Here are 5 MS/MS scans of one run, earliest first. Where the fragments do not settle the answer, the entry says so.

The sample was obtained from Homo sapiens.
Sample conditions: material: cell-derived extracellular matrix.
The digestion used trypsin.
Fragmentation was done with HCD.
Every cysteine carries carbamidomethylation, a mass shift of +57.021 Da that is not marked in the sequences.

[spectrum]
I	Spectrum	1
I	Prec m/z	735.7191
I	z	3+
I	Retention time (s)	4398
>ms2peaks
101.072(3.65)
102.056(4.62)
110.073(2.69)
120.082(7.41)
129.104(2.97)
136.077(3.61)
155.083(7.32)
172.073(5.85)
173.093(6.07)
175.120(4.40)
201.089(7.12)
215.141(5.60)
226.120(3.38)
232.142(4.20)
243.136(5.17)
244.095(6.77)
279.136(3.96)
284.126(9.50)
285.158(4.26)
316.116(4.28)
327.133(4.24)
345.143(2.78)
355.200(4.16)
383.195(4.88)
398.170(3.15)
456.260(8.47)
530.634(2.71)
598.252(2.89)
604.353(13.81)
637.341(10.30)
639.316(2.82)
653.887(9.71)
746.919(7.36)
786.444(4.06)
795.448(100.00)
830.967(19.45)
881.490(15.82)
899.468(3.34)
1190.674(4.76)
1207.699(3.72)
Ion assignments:
175.120 → y1
456.260 → y4
1207.699 → y11
604.353 → y11 2+
653.887 → y12 2+
746.919 → y14 2+
795.448 → y15 2+
830.967 → y16 2+
881.490 → y17 2+
201.089 → b2
316.116 → b3
1190.674 → y11-NH3
786.444 → y15-H2O 2+
598.252 → b6-H2O
173.093 → a2
155.083 → PG internal
226.120 → APG internal
244.095 → N(deam)Q internal
284.126 → PGE internal
327.133 → N(deam)QT-H2O internal
345.143 → N(deam)QT internal
383.195 → PGEV internal
101.072 → Q immonium
102.056 → E immonium
Call: AEN(deam)QTAPGEVPALSNLRPPSR (prob. 95%)

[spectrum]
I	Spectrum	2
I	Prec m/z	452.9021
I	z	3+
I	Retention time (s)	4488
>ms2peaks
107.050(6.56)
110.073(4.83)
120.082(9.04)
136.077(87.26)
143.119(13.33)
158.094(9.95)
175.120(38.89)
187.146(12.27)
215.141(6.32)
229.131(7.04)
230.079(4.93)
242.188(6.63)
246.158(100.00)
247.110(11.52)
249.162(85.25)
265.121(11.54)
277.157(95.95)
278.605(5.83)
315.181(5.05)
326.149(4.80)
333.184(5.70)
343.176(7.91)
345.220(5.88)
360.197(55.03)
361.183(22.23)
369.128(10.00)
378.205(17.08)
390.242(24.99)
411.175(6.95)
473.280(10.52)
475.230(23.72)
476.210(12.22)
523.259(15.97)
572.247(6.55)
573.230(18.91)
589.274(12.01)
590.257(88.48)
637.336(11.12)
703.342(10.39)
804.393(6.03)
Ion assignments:
175.120 → y1
246.158 → y2
361.183 → y3
476.210 → y4
590.257 → y5
703.342 → y6
804.393 → y7
277.157 → b2
390.242 → b3
158.094 → y1-NH3
229.131 → y2-NH3
343.176 → y3-H2O
572.247 → y5-H2O
573.230 → y5-NH3
475.230 → y8-H2O 2+
249.162 → a2
187.146 → TL-CO internal
215.141 → TL internal
230.079 → ND internal
247.110 → YT-H2O internal
265.121 → YT internal
360.197 → LYT-H2O internal
378.205 → LYT internal
136.077 → Y immonium
Call: IYLYTLNDN(deam)AR (prob. 80%); else IYLYTLN(deam)DNAR (prob. 15%)
Localization is not certain.

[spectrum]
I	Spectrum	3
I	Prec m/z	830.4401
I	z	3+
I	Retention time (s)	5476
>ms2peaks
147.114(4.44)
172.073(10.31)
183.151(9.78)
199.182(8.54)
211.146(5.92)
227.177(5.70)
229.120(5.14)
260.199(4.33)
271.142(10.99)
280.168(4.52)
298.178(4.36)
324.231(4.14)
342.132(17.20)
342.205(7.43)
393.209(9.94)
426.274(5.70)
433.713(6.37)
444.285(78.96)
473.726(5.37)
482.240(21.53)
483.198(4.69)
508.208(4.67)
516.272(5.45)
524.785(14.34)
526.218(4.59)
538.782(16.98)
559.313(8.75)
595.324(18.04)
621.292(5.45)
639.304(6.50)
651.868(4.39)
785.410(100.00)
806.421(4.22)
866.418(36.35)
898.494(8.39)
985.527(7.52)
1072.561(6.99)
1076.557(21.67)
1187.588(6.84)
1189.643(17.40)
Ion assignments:
147.114 → y1
260.199 → y2
444.285 → y4
559.313 → y5
785.410 → y7
393.209 → y7 2+
898.494 → y8
985.527 → y9
1072.561 → y10
1187.588 → y11
172.073 → b2
271.142 → b3
866.418 → b9
433.713 → b9 2+
482.240 → b10 2+
1076.557 → b11
538.782 → b11 2+
1189.643 → b12
595.324 → b12 2+
651.868 → b13 2+
426.274 → y4-H2O
473.726 → b10-NH3 2+
183.151 → PI-CO internal
199.182 → IL-CO internal
211.146 → PI internal
227.177 → IL internal
229.120 → LN(deam) internal
280.168 → SIP-H2O internal
298.178 → SIP internal
324.231 → PIL internal
342.132 → PED internal
342.205 → LLN(deam) internal
526.218 → PEDPS internal
639.304 → PEDPSI internal
Call: GNVISSHGNPILLN(deam)SSIPEDPSIK (prob. 99%)

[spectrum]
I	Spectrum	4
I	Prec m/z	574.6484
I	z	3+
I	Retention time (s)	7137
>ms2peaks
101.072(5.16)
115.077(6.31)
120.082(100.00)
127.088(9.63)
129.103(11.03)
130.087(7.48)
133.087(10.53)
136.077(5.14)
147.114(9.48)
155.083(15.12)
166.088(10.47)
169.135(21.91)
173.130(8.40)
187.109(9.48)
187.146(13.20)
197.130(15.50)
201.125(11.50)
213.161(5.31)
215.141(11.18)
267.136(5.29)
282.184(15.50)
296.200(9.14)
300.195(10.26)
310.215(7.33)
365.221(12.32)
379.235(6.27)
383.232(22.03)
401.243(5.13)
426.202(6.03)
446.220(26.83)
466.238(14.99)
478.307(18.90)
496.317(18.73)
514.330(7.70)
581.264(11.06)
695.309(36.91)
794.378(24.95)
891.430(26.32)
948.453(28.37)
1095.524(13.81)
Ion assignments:
147.114 → y1
466.238 → y4
581.264 → y5
695.309 → y6
794.378 → y7
891.430 → y8
446.220 → y8 2+
948.453 → y9
1095.524 → y10
201.125 → b2
300.195 → b3
514.330 → b5
129.103 → y1-H2O
130.087 → y1-NH3
282.184 → b3-H2O
496.317 → b5-H2O
173.130 → a2
127.088 → GP-CO internal
155.083 → GP internal
169.135 → PV-CO internal
187.109 → SV internal
187.146 → IT-CO internal
197.130 → PV internal
213.161 → VI internal
215.141 → IT internal
401.243 → SVIT internal
426.202 → PVNN(deam) internal
120.082 → F immonium
Call: ISVITIFGPVNN(deam)STMK (prob. 95%)

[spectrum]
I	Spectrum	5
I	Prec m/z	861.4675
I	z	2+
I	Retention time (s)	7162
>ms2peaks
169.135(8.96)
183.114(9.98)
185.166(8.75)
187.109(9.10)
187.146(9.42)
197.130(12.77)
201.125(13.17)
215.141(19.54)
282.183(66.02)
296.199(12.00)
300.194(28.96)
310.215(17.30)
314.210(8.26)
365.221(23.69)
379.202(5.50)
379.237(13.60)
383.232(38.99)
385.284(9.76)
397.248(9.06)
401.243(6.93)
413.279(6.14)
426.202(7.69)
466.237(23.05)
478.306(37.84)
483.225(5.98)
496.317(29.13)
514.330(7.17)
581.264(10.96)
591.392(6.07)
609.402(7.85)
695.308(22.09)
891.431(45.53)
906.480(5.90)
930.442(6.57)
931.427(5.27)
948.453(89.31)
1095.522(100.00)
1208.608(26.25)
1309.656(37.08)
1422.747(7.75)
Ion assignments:
379.202 → y3
466.237 → y4
581.264 → y5
695.308 → y6
891.431 → y8
948.453 → y9
1095.522 → y10
1208.608 → y11
1309.656 → y12
1422.747 → y13
201.125 → b2
300.194 → b3
413.279 → b4
514.330 → b5
930.442 → y9-H2O
931.427 → y9-NH3
183.114 → b2-H2O
282.183 → b3-H2O
496.317 → b5-H2O
609.402 → b6-H2O
385.284 → a4
169.135 → PV-CO internal
187.109 → SV internal
187.146 → IT-CO internal
197.130 → PV internal
215.141 → IT internal
296.199 → VIT-H2O internal
314.210 → VIT internal
401.243 → SVIT internal
426.202 → PVNN(deam) internal
Call: ISVITIFGPVNN(deam)STMK (prob. 95%)